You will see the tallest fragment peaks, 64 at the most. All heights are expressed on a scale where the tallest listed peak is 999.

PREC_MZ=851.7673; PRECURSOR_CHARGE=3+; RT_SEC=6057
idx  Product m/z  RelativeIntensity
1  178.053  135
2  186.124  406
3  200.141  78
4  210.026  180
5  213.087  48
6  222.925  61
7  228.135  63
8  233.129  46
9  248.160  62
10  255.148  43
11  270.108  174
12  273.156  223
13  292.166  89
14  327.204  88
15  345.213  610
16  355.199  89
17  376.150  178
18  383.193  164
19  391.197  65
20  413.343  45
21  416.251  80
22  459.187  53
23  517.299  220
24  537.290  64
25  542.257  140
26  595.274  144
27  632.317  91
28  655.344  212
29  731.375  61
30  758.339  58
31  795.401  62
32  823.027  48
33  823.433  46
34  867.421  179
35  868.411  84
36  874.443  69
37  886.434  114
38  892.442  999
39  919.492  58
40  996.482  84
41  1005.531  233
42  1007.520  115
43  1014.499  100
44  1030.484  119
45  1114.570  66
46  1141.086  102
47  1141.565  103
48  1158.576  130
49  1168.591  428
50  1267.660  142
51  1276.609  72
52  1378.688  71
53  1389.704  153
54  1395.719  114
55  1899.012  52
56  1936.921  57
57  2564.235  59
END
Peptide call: SGKPGDLPDYKQVYLPYDTAPTK
Confidence: 0.99
Chemical formula: C117H177N27O37 | Monoisotopic mass: 2552.2799 Da | Error: +0.1 ppm | Bond coverage: 14 of 22 | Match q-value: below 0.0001 | Protein: Uncharacterized protein (LtaPh_0700700, A0A640K9E5) | Protein positions: 64-86 | Protein's organism: Leishmania tarentolae
Fragment assignments:
- 248.16: y2 +TK
- 345.21: y3 +P
- 416.25: y4 +A
- 517.30: y5 +T
- 892.44: y8 +PYD
- 1005.53: y9 +L
- 1168.59: y10 +Y
- 1267.66: y11 +V
- 1395.72: y12 +Q
- 1141.09: y20(2+)
- 273.16: b3 +SGK
- 542.26: b6 +PGD
- 655.34: b7 +L
- 867.42: b9 +PD
- 1030.48: b10 +Y
- 1158.58: b11 +K
- 327.20: y3-H2O
- 1378.69: y12-NH3
- 255.15: b3-H2O
- 1141.57: b11-NH3
- 186.12: GK internal
- 200.14: QV-CO internal
- 213.09: PD internal
- 228.14: QV internal
- 270.11: PGD internal
- 292.17: YK internal
- 376.15: PDY internal
- 383.19: PGDL internal
- 391.20: QVY internal
- 595.27: PGDLPD internal
- 731.38: PDYKQV internal

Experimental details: The study's record names Leishmania tarentolae and Trypanosoma cruzi cruzi. Digestion protease: trypsin. Note that the data were acquired on Q Exactive with HCD fragmentation.